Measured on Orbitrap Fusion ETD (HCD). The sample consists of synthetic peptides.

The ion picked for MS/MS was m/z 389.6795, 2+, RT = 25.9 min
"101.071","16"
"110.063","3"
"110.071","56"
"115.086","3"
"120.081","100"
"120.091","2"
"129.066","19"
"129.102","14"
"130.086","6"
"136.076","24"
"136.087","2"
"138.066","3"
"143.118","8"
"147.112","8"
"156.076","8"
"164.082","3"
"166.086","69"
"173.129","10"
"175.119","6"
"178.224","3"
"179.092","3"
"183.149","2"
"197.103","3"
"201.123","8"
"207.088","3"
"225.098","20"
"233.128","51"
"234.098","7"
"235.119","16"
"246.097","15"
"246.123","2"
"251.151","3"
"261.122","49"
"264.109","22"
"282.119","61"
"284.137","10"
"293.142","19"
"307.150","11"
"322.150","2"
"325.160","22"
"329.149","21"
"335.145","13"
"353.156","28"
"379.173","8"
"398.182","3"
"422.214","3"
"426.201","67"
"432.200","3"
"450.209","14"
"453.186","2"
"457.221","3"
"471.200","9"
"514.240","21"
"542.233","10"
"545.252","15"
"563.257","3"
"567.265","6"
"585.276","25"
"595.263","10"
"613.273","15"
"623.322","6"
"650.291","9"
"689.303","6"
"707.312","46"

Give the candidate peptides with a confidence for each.
AGSHPYF, 99%

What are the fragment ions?
166.09 y1 +F | 329.15 y2 +Y | 426.20 y3 +P | 563.26 y4 +H | 650.29 y5 +S | 707.31 y6 +G | 129.07 b2 +AG | 353.16 b4 +SH | 450.21 b5 +P | 613.27 b6 +Y | 545.25 y4-18 | 689.30 y6-18 | 335.15 b4-18 | 432.20 b5-18 | 595.26 b6-18 | 101.07 a2 | 325.16 a4 | 422.21 a5 | 585.28 a6 | 197.10 internal-SH-28 | 207.09 internal-SH-18 | 225.10 internal-SH | 233.13 internal-PY-28 | 235.12 internal-HP | 261.12 internal-PY | 264.11 internal-GSH-18 | 282.12 internal-GSH | 322.15 internal-SHP | 379.17 internal-GSHP | 398.18 internal-HPY | 110.07 imm. H | 120.08 imm. F | 136.08 imm. Y